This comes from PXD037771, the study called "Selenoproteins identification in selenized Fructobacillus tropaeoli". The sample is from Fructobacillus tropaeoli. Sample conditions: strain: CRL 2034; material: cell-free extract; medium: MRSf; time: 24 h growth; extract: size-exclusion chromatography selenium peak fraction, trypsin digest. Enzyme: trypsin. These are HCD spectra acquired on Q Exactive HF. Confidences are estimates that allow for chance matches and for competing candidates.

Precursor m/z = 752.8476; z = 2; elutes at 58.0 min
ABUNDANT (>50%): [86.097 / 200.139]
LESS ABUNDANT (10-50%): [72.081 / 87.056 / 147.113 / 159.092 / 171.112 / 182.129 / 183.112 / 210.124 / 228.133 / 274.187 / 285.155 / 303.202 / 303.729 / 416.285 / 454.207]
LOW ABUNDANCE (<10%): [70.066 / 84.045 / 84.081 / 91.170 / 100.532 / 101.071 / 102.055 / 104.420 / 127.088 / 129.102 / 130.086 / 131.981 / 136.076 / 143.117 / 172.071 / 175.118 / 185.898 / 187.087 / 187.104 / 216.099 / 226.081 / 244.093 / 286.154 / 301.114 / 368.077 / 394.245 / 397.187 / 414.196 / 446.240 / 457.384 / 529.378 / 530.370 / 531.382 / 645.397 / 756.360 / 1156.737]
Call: QVWGYDYFGDVR, 0.90
Mass error: +1.6 ppm
Backbone bonds with an ion: 5 of 11
From protein: Transcriptional regulatory protein WalR (FTRO_0080290, A0A3F3HB24)
Ions assigned: 72.08 = V immonium, 84.05 = Q-17 immonium, 101.07 = a1, 136.08 = Y immonium, 159.09 = W immonium, 175.12 = y1, 200.14 = a2, 210.12 = b2-18, 228.13 = b2, 274.19 = y2, 397.19 = b3-17, 446.24 = y4, 454.21 = b4-17, 756.36 = y6
Probable co-eluting peptide: LGNEDDTLDILGVK [z=2] - 147.11 = y1, 171.11 = b2, 285.16 = b3, 303.20 = y3, 414.20 = b4, 416.29 = y4